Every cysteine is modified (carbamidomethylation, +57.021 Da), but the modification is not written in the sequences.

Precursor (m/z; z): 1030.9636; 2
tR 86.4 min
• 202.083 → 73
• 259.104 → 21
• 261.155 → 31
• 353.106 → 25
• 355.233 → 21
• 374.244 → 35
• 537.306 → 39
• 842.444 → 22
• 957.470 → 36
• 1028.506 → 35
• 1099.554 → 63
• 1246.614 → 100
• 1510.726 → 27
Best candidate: SNGEYTYFAADAAYYLNK
Reliability: 0.99
Chemical formula: C95H129N21O31 | Calculated monoisotopic mass: 2059.9163 Da | Error: -1.8 ppm | Intensity explained: 91% | Cleavages seen: 11 of 17 | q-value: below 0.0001 | Neutral mass: 2059.913 Da
Fragment annotation: 202.083 [b(2)] | 259.104 [b(3)] | 261.155 [y(2)] | 374.244 [y(3)] | 537.306 [y(4)] | 842.444 [y(7)] | 957.470 [y(8)] | 1028.506 [y(9)] | 1099.554 [y(10)] | 1246.614 [y(11)] | 1510.726 [y(13)]

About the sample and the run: In terms of species, the sample is from Microbacterium sp. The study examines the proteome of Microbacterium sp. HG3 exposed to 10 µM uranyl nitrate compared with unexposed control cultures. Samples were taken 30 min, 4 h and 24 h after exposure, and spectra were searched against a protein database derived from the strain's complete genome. Sample details: strain: HG3. Protease: trypsin. Instrument | Q Exactive HF.